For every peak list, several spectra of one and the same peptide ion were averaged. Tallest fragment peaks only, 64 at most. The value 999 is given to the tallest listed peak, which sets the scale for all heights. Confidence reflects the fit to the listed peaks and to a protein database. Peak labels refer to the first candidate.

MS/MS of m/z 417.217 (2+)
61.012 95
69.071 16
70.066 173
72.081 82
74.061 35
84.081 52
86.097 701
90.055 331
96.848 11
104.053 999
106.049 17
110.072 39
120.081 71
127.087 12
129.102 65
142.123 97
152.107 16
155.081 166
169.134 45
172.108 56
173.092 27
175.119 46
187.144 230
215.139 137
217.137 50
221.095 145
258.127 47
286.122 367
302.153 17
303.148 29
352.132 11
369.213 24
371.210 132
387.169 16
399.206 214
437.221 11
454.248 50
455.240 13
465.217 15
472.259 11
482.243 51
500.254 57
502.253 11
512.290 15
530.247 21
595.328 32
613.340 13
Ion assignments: 90.055 [y1]; 221.095 [y2]; 465.217 [y4]; 215.139 [b2]; 369.213 [b4]; 500.254 [b5]; 613.340 [b6]; 482.243 [b5-H2O]; 595.328 [b6-H2O]; 187.144 [a2]; 472.259 [a5]; 127.087 [internal PG-CO]; 155.081 [internal PG]; 286.122 [internal PGM]; 302.153 [internal GML]; 387.169 [internal TPGM]; 399.206 [internal PGML]; 530.247 [internal PGMLM]; 70.066 [Imm-P]; 74.061 [Imm-T]; 86.097 [Imm-L/I]; 104.053 [Imm-M]
Top hit: ITPGMLMA 0.99
Mods: none
Molecular formula: C36H64N8O10S2
Intensity explained: 77%
From protein: Dihydroxy-acid dehydratase (ilvD, P05791)
Protein positions: 125-132
Protein's organism: Escherichia coli

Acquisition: The sample comes from Escherichia coli. Fragmentation by HCD.